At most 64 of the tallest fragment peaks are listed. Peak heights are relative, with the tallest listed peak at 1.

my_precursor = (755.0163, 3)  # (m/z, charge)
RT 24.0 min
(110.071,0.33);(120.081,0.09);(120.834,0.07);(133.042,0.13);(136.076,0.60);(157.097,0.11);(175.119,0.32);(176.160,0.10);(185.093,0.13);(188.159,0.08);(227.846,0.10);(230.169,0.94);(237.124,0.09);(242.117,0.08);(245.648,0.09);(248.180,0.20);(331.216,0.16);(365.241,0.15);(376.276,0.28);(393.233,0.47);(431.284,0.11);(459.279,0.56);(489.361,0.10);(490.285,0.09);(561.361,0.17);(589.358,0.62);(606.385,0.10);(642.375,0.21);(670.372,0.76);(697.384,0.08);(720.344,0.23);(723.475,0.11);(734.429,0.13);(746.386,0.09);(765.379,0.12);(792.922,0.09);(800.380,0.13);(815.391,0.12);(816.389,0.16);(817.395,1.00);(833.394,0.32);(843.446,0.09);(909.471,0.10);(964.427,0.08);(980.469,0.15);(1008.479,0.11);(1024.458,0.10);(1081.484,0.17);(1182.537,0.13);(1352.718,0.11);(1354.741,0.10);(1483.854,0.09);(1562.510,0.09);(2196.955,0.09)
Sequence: not identified
Neutral mass: 2262.027 Da

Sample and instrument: Organism: Homo sapiens. Vitreous lysed with protease and phosphatase inhibitors, acetone-precipitated, trypsin-digested, TMT-labelled, high-pH RP fractionated into 9 fractions, IMAC phosphopeptide enrichment; nanoLC-MS/MS on Orbitrap Exploris 480 with FAIMS, DDA HCD. Conditions of this sample: material: vitreous humor. Proteolytic enzyme: trypsin. Instrument used: Orbitrap Exploris 480. Fragmentation used: HCD.